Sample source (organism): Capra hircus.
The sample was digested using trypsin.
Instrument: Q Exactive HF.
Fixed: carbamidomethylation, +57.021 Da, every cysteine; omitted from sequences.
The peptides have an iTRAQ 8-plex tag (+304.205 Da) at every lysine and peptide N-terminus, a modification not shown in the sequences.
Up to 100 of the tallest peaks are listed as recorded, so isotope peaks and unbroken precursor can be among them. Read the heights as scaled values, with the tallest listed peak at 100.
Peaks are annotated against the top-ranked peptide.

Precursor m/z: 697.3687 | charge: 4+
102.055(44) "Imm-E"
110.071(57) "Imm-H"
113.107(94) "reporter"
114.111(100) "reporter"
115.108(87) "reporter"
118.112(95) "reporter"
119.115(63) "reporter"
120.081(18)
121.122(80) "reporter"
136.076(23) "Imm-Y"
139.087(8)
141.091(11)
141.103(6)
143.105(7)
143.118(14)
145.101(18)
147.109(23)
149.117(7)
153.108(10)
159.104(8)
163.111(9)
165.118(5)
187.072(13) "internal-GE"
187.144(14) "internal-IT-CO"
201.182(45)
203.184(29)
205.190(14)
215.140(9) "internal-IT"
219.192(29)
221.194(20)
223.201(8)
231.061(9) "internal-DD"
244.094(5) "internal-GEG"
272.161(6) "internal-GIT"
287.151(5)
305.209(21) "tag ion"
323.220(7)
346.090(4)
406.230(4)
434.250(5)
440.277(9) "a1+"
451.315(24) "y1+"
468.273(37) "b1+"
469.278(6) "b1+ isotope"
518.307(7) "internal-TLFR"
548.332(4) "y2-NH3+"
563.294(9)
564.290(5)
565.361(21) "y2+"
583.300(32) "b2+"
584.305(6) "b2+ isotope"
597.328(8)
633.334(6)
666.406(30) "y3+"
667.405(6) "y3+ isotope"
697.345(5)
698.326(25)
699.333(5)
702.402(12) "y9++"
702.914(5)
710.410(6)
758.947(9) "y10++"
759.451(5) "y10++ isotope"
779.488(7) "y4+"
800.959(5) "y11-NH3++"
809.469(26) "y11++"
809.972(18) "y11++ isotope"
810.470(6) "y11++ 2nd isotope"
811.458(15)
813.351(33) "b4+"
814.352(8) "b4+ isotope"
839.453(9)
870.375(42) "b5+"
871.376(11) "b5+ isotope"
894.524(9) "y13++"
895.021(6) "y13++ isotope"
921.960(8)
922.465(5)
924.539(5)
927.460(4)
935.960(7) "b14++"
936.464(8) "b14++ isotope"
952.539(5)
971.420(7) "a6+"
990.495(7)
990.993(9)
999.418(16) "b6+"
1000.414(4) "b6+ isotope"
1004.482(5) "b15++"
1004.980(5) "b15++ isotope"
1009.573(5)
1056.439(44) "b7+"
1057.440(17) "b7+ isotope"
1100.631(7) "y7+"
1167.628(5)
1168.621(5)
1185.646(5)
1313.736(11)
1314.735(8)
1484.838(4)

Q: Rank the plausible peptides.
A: YDDDGEGITLFRPSHLTNK
Confidence in the match: very high